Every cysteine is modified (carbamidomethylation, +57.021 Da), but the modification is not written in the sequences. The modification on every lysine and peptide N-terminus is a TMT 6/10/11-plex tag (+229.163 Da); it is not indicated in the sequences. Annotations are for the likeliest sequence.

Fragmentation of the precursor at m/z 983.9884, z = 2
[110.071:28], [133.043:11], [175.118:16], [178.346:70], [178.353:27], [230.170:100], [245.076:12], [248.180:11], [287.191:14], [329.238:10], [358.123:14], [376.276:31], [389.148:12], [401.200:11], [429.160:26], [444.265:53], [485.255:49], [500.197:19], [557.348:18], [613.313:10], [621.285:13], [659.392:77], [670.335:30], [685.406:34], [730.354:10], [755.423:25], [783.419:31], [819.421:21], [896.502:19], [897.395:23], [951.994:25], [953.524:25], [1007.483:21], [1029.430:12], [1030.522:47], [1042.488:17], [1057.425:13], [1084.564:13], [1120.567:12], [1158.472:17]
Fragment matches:
m/z 376.276: y1+ +K
m/z 659.392: y4+ +PGE
m/z 819.421: y5+ +C
m/z 1007.483: y7+ +GM
m/z 1120.567: y8+ +L
m/z 287.191: b1+ +G
m/z 485.255: b3-CH4SO+
m/z 613.313: b4-CH4SO+
m/z 670.335: b5-CH4SO+
m/z 783.419: b6-CH4SO+
m/z 896.502: b7-CH4SO+
m/z 953.524: b8-CH4SO+
m/z 1084.564: b9-CH4SO+
m/z 951.994: parent-CH4SO++
m/z 133.043: imm(C(cam))
m/z 230.170: tag ion
Interpretation: GM[+15.9949]DQGLLGMCPGEK
Posterior probability: 0.90
Chemical formula: C76[13C]8H141N19[15N]2O26S3; Precursor mass error: -5.4 ppm; Bond coverage: 6 of 13; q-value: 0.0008; Protein match: Peptidyl-prolyl cis-trans isomerase FKBP10 (Fkbp10, Q61576); Protein positions: 212-225; Protein's organism: Mus musculus; Neutral mass: 1965.962 Da; Residues whose order the peaks leave open: M2-L6, G8-M9, P11-E13

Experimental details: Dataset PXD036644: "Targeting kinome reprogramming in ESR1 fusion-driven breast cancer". Organisms in this study: Homo sapiens and Mus musculus. Proteins were proteolysed with trypsin. Peptides were fragmented with HCD and the spectra were recorded on LTQ Orbitrap.